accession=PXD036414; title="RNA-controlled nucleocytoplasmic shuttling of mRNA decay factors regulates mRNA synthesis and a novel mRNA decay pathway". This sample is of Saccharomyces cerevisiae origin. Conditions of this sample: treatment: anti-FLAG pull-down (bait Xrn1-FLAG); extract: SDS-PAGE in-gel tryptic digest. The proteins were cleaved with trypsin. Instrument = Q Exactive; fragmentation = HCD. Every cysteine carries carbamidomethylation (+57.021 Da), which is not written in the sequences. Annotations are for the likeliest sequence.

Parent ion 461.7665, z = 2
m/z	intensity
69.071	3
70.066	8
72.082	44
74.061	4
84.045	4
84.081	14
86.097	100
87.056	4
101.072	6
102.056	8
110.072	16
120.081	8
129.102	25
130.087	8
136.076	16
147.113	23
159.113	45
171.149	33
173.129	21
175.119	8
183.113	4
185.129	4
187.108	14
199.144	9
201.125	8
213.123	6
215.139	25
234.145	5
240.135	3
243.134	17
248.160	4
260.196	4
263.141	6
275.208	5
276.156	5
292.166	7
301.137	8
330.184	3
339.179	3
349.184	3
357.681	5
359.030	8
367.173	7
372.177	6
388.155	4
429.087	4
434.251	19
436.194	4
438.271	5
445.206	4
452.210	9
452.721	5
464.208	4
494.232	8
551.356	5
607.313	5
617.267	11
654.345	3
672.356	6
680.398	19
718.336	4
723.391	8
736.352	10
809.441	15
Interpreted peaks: y1 +K at 147.113 | y2 +K at 275.208 | y3 +Y at 438.271 | y4 +I at 551.356 | y5 +E at 680.398 | y6 +E at 809.441 | b2 +IE at 243.134 | b3 +E at 372.177 | y1-H2O at 129.102 | y1-NH3 at 130.087 | a2 at 215.139 | imm E-H2O at 84.045 | imm K-NH3 at 84.081 | imm L/I at 86.097 | imm E at 102.056 | imm Y at 136.076
Proposed sequence: IEEIYKK
How sure: very strong
Other possibilities: nothing close
Theoretical neutral mass: 921.5171 Da; Share of listed intensity explained: 41%; Order taken from the database: none